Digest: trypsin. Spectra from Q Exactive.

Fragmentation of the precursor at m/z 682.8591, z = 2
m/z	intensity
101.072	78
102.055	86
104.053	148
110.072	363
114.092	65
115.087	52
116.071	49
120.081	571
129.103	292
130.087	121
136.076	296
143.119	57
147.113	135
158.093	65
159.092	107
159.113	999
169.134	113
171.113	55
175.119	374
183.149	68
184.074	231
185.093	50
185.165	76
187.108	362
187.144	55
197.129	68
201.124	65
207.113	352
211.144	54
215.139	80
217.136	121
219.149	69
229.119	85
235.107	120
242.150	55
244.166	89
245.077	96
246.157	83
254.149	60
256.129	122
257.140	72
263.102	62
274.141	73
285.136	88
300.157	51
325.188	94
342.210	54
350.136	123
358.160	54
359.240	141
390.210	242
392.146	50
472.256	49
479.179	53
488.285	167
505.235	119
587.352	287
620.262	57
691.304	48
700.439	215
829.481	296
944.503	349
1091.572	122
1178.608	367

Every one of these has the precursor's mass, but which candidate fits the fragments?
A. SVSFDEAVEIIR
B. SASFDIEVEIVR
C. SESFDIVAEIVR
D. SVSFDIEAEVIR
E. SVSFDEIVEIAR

Candidate E, SVSFDEIVEIAR.

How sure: high
Fragment matches: [(102.06, "imm E"), (120.08, "imm F"), (158.09, "y1-NH3"), (159.11, "a2"), (175.12, "y1"), (187.11, "b2"), (201.12, "internal VE-CO"), (207.11, "internal SF-CO"), (229.12, "internal VE"), (235.11, "internal SF"), (245.08, "internal DE"), (246.16, "y2"), (256.13, "b3-H2O"), (263.10, "internal FD"), (274.14, "b3"), (342.21, "y3-NH3"), (350.14, "internal SFD"), (358.16, "internal DEI"), (359.24, "y3"), (392.15, "internal FDE"), (479.18, "internal SFDE"), (488.29, "y4"), (587.35, "y5"), (700.44, "y6"), (829.48, "y7"), (944.50, "y8"), (1091.57, "y9"), (1178.61, "y10")]